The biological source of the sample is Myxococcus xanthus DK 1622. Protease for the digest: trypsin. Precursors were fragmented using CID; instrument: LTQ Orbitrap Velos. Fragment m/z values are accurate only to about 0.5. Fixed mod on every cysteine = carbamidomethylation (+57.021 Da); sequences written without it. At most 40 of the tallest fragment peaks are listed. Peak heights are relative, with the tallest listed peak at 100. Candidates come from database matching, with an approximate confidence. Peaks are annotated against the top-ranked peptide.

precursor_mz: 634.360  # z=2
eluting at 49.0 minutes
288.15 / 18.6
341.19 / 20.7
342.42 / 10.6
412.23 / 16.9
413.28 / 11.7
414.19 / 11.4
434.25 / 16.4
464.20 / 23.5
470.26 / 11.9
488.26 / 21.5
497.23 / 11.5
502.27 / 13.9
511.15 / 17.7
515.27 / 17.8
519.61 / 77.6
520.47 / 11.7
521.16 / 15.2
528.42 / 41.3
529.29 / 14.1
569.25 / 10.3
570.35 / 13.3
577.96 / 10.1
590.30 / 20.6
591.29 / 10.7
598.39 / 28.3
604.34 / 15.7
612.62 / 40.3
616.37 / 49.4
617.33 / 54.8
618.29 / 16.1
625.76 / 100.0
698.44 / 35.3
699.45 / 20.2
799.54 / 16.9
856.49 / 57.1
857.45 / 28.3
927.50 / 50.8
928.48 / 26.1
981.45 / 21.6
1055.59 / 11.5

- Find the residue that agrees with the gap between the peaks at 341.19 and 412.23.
  Gap 71.04: alanine (A), residue mass 71.04.

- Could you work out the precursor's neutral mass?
  Evaluating 2 × (m/z − 1.00728) gives 1266.705 Da.

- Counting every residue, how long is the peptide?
  It contains 12 residues.

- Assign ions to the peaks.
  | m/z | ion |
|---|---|
| 341.19 | b3 |
| 412.23 | b4 |
| 464.20 | y9^2 |
| 502.27 | y4 |
| 528.42 | y10^2 |
| 570.35 | b6 |
| 577.96 | y11^2 |
| 625.76 | prec-18^2 |
| 698.44 | y6 |
| 699.45 | y6 13C |
| 799.54 | y7 |
| 856.49 | y8 |
| 857.45 | y8 13C |
| 927.50 | y9 |
| 928.48 | y9 13C |
| 1055.59 | y10 |

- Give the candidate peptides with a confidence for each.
  - LVQAGTPVFAHK, 99%

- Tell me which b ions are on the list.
  b3, b4 and b6.